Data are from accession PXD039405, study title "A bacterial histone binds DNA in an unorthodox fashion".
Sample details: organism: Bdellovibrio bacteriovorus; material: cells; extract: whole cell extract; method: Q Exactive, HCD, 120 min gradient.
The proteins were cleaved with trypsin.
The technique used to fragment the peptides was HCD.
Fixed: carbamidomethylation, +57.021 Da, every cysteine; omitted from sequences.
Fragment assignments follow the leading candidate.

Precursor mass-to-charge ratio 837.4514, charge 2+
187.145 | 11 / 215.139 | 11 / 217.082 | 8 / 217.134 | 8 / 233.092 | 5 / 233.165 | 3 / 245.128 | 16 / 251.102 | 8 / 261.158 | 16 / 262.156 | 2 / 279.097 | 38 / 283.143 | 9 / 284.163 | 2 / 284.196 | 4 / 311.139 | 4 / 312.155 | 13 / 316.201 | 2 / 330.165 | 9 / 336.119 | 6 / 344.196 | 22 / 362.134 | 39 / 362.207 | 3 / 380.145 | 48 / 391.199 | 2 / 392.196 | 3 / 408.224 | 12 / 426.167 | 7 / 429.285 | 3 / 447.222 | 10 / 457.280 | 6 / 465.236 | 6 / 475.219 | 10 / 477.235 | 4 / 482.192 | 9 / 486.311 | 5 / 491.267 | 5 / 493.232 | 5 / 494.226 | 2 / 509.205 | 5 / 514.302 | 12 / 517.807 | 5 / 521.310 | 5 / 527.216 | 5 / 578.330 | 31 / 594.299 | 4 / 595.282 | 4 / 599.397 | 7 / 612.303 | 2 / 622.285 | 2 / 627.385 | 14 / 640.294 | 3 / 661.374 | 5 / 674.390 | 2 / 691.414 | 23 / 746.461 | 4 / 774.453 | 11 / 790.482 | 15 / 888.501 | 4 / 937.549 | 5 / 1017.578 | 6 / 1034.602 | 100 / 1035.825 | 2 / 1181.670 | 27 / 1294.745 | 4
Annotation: 261.16: y2; 408.22: y3; 521.31: y4; 578.33: y5; 691.41: y6; 790.48: y7; 937.55: y8; 1034.60: y9; 517.81: y9 2+; 1181.67: y10; 1294.75: y11; 279.10: b2; 380.15: b3; 493.23: b4; 640.29: b5; 391.20: y3-NH3; 674.39: y6-NH3; 1017.58: y9-NH3; 362.13: b3-H2O; 475.22: b4-H2O; 622.29: b5-H2O; 251.10: a2; 465.24: a4; 612.30: a5; 187.15: internal TL-CO; 215.14: internal TL; 217.08: internal DT; 217.13: internal FP-CO; 245.13: internal FP; 284.20: internal IGL; 312.16: internal DTL-H2O; 330.17: internal DTL; 344.20: internal PFV; 362.21: internal TLF; 392.20: internal FPF; 457.28: internal PFVI; 477.24: internal DTLF; 491.27: internal FPFV; 514.30: internal PFVIG; 627.39: internal PFVIGL
Best match: YDTLFPFVIGLFNK, probability 0.99
Modified residues: none; Precursor mass error: +1.1 ppm; Share of listed intensity explained: 83%; Backbone bonds with an ion: 11 of 13; Measured neutral mass: 1672.888 Da; Order taken from the database: Y1-D2, N13-K14